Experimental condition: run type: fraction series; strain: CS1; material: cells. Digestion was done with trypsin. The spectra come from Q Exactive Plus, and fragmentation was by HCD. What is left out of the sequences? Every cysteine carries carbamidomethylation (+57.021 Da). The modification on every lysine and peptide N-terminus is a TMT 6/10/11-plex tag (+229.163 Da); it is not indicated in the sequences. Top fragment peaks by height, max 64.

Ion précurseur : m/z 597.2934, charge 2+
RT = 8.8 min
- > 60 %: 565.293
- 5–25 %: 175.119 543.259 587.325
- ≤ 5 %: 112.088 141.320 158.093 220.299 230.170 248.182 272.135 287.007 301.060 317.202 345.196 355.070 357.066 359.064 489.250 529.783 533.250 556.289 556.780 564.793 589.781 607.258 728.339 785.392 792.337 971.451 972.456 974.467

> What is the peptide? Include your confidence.
DM(+15.99)DANLNR
Assignment confidence: 99%
Lower-ranked matches: none found

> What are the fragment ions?
| m/z | ion |
|---|---|
| 175.12 | y1 |
| 587.33 | y5 |
| 345.20 | b1 |
| 607.26 | b3 |
| 792.34 | b5 |
| 158.09 | y1-17 |
| 272.14 | y2-17 |
| 785.39 | y7-64 |
| 543.26 | b3-64 |
| 728.34 | b5-64 |
| 317.20 | a1 |
| 565.29 | parent-64^2 |
| 112.09 | immonium R-17 |
| 230.17 | intact tag |

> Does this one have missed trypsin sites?
Missed cleavages: none.

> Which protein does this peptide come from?
HAMP domain-containing protein (E8L03_17095, A0ABX6NIQ4), residues 347 to 354 (shared; other genes: 1).

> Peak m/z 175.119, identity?
Ion: y1. m/z: 175.119. Corresponds to the last residue (R), charge 1+.